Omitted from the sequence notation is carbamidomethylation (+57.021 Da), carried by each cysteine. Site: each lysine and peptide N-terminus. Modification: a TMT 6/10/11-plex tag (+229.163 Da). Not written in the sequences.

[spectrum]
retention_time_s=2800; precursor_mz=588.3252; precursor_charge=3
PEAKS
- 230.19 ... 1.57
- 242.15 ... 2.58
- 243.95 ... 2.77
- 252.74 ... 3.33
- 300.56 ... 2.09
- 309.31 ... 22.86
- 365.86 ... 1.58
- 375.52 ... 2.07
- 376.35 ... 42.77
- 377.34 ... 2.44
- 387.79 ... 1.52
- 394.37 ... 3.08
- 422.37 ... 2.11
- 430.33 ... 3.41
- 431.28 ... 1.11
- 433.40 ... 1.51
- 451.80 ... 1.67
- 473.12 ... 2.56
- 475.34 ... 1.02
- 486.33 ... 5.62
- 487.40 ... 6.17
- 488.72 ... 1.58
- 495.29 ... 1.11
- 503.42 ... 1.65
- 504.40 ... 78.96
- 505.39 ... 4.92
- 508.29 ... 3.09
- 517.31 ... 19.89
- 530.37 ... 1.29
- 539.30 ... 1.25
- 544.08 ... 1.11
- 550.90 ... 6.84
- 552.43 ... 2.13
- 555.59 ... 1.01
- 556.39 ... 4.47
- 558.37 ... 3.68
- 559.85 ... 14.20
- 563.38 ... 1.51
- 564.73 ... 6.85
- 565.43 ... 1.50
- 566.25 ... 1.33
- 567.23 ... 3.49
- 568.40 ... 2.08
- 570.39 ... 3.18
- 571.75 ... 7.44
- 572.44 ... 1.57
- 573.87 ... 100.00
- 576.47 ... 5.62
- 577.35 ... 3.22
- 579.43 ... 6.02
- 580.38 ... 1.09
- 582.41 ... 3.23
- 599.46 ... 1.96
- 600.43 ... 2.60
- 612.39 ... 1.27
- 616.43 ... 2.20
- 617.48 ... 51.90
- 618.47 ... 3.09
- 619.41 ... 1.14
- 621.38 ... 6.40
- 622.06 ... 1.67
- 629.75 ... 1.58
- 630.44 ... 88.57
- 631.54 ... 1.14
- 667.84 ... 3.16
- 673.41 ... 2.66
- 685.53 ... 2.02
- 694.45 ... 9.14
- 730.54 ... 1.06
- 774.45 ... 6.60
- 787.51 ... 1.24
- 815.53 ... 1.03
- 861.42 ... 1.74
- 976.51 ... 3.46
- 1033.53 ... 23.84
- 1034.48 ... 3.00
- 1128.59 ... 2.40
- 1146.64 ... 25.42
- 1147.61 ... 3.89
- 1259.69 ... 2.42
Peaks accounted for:
y1 +K 376.35
y2 +Q 504.40
y2^2 252.74
y3 +I 617.48
y3^2 309.31
y5^2 +GI 394.37
b2 +EA 430.33
b3 +Q 558.37
b4 +D 673.41
b5 +T 774.45
b7 +SD 976.51
b8 +G 1033.53
b8^2 517.31
b9 +I 1146.64
b9^2 573.87
b10 +I 1259.69
b10^2 630.44
y2-NH3 487.40
y3-NH3 600.43
b6-H2O^2 422.37
b8-H2O^2 508.29
b9-H2O 1128.59
b10-H2O^2 621.38
b11-H2O^2 685.53
y1 M+1 377.34
b2 M+1 431.28
y2 M+1 505.39
y3 M+1 618.47
b8 M+1 1034.48
b9 M+1 1147.61
Shortlist:
1) EAQDTSDGIIQK 99%
Modified residues: only the fixed ones
Calculated monoisotopic mass: 1761.9514 Da
Mass error: +1.3 ppm
Share of listed intensity explained: 79%
Cleavages seen: 9 of 11
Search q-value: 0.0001
Protein: Cyclic AMP-dependent transcription factor ATF-6 alpha (ATF6, P18850)
Observed mass: 1761.954 Da
Residues the ladder does not order: E1-A2, S6-D7

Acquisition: The sample derives from Homo sapiens. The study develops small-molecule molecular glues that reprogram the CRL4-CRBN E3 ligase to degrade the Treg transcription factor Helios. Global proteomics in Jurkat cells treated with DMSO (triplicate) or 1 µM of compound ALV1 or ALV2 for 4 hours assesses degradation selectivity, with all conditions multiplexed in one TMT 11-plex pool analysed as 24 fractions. The enzyme used for digestion was trypsin. Fragmentation was carried out by CID, with Orbitrap Fusion Lumos as the instrument. Low-resolution MS/MS; allow 0.5 m/z on fragment masses.